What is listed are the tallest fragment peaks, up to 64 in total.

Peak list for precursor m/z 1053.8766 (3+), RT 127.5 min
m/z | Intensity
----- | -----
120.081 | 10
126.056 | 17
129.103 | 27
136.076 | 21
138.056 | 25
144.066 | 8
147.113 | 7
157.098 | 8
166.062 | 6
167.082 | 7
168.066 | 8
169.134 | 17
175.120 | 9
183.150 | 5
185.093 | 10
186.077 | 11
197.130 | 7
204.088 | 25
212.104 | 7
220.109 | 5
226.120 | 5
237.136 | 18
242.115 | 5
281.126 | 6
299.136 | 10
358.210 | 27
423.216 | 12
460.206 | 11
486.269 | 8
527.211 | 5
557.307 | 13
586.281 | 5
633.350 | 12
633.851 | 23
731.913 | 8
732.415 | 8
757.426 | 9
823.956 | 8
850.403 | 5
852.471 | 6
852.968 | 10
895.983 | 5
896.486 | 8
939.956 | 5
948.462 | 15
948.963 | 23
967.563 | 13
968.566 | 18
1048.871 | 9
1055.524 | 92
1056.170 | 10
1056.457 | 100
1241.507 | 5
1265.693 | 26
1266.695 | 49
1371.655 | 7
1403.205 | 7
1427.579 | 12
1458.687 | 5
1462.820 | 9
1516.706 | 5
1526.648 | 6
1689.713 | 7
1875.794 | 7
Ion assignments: y_1+ +K 147.113, y_3+ +PN 358.210, y_5+ +GA 486.269, y_6+ +A 557.307, y_8+ +SI 757.426, y_10+ +PI 967.563, y_13+ +PSN 1265.693, y_13++ 633.350, b_4+ 460.206, y_1-H2O+ 129.103
Best hit: DSKEPANEDLTGLSGPSPVPSNPISIAGAPNK
Confidence: high, 90%
Formula: C135H219N37O50; Precursor mass error: +11.0 ppm

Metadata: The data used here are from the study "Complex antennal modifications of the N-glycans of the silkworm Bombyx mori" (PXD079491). The sample comes from Bombyx mori. Conditions of this sample: extract: HILIC glycopeptide enrichment, trypsin in-solution digest. Protease used: trypsin. Fragmentation: HCD; instrument: Q Exactive HF.